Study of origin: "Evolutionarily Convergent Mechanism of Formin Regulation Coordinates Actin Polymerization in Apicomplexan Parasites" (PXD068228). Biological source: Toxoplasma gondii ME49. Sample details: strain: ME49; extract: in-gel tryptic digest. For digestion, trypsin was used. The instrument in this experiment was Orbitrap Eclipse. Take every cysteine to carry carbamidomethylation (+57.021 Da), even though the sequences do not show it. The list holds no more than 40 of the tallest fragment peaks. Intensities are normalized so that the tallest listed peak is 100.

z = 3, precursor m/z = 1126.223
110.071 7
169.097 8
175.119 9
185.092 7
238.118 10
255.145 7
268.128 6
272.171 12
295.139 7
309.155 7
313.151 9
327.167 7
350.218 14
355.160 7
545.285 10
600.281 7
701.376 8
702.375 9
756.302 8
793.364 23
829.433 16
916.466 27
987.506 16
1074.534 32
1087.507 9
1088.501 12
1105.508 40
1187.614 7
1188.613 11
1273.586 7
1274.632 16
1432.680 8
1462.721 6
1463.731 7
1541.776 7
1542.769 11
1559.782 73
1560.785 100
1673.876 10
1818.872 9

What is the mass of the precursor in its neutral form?
3375.647 Da; that is (m/z − 1.00728) times 3.

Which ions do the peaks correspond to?
175.12: y1; 272.17: y2; 545.29: y4; 701.38: y6; 829.43: y8; 916.47: y9; 987.51: y10; 1074.53: y11; 1187.61: y12; 1462.72: y15; 1559.78: y16; 350.22: b3; 793.36: b7; 1105.51: b10; 1273.59: b12; 255.15: y2-NH3; 1541.78: y16-H2O; 169.10: int AP; 185.09: int PS; 295.14: int PSQ-H2O; 313.15: int PSQ; 327.17: int PASA; 600.28: int PASACL; 110.07: imm H; 1463.73: y15 13C; 1542.77: y16-H2O 13C; 1560.79: y16 13C

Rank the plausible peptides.
VLHPDCAPSQPASACLLPSTSLSASGAGVCLPR, probability 99%

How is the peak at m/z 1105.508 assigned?
The signal at m/z 1105.508 corresponds to b10, namely the first 10 residues (VLHPDCAPSQ), charge 1+.

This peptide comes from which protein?
NUP210 Ig-like domain-containing protein (TGME49_297745, S8GJZ6), residues 182 to 214.

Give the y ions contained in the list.
y1, y2, y4, y6, y8, y9, y10, y11, y12, y15 and y16.

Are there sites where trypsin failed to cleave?
No missed cleavages.